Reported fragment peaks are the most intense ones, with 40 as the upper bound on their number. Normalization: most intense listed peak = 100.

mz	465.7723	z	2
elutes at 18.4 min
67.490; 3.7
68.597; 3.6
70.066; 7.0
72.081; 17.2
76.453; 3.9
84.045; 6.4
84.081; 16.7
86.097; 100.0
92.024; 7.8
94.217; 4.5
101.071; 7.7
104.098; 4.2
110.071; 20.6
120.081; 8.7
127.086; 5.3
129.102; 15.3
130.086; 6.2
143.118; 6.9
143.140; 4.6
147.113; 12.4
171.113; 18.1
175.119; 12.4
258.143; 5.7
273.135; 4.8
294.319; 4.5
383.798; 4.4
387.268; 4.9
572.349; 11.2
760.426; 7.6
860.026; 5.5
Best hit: LGSTGQLVR
Probability: 99%
PTMs: none | Chemical formula: C39H71N13O13 | Calculated monoisotopic mass: 929.5294 Da | Intensity explained: 58% | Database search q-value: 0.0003 | Protein: Probable 4-coumarate--CoA ligase 1 (LOC103505627, A0A3Q0IPY3) | Precursor neutral mass: 929.530 Da | Residues the ladder does not order: L1-G2, G5-Q6, L7-V8
Annotation:
175.119 y1
387.268 y3
572.349 y5
760.426 y7
171.113 b2
258.143 b3
143.118 a2
72.081 Imm-V
84.045 Imm-Q-NH3
86.097 Imm-L/I
101.071 Imm-Q

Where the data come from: Biological source: Diaphorina citri. Digestion protease: trypsin. The instrument in this experiment was Q Exactive.